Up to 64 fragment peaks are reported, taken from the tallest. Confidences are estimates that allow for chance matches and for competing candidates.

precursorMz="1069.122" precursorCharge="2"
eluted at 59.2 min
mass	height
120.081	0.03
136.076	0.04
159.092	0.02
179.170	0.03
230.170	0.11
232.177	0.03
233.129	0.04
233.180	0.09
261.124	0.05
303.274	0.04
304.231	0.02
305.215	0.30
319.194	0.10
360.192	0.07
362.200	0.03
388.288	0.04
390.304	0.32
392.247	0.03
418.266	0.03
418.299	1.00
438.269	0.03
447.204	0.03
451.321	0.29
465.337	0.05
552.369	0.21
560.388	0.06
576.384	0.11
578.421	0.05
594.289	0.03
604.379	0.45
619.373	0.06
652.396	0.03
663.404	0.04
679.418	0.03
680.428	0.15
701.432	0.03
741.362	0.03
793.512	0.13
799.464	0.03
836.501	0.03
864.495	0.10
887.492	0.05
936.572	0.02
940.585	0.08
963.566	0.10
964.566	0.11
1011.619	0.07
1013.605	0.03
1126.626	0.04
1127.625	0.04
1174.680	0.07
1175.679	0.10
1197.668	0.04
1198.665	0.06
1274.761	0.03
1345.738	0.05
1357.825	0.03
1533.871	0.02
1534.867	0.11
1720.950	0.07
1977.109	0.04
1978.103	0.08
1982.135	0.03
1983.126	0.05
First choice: [TMTpro]-IWPYVYAFLQTK[TMTpro]
Match confidence: very high, 99%
Runners-up: none
Modifications: a TMTpro tag on the N-terminus and a TMTpro tag on K12
Calculated mass: 2136.2269 Da
Bond coverage: 11 of 11
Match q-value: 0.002
From protein: GTP:AMP phosphotransferase AK3, mitochondrial (AK3, Q9UIJ7)
Assigned peaks: imm F 120.081 | imm Y 136.076 | imm W 159.092 | internal PY-CO 233.129 | internal PY 261.124 | whole tag 305.215 | internal PYV 360.192 | a1 390.304 | b1 418.299 | internal WPY 447.204 | y1 451.321 | y2 552.369 | a2 576.384 | b2 604.379 | y3-NH3 663.404 | y3 680.428 | b3 701.432 | internal PYVYAF 741.362 | y4 793.512 | a4 836.501 | b4 864.495 | y5 940.585 | b5 963.566 | b5 M+1 964.566 | y6 1011.619 | b6 1126.626 | b6 M+1 1127.625 | y7 1174.680 | b7 1197.668 | y10 1533.871

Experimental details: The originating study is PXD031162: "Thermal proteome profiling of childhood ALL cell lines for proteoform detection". The analysed material came from Homo sapiens. Sample conditions: material: cells; health: childhood B cell precursor acute lymphoblastic leukemia; extract: soluble protein after heat treatment; fraction: 56. Protease used: trypsin. Acquired on Q Exactive HF with HCD.